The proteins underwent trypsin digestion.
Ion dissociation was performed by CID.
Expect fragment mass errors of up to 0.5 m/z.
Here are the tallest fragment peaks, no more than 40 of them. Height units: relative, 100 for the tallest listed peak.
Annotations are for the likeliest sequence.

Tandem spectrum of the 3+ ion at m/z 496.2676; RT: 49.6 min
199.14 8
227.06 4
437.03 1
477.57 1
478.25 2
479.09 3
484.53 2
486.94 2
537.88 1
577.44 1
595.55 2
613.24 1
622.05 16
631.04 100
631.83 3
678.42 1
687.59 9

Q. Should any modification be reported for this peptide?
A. No, nothing to report.

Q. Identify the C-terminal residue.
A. Lysine, i.e. K.

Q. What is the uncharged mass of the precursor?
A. From (m/z − 1.00728) × 3 we get 1485.781 Da.

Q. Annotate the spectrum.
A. y12++ (631.04); y13++ +I (687.59); b2 +LI (227.06); b10++ (484.53); y12-H2O++ (622.05); a2 (199.14)

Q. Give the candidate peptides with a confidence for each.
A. LIADHSDGTGFIIK (0.99)

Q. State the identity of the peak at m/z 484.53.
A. Peak at m/z 484.53, assigned b10++: the first 10 residues (LIADHSDGTG), charge 2+.

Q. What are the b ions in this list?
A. b2 and b10.

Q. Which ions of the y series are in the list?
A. y12 and y13.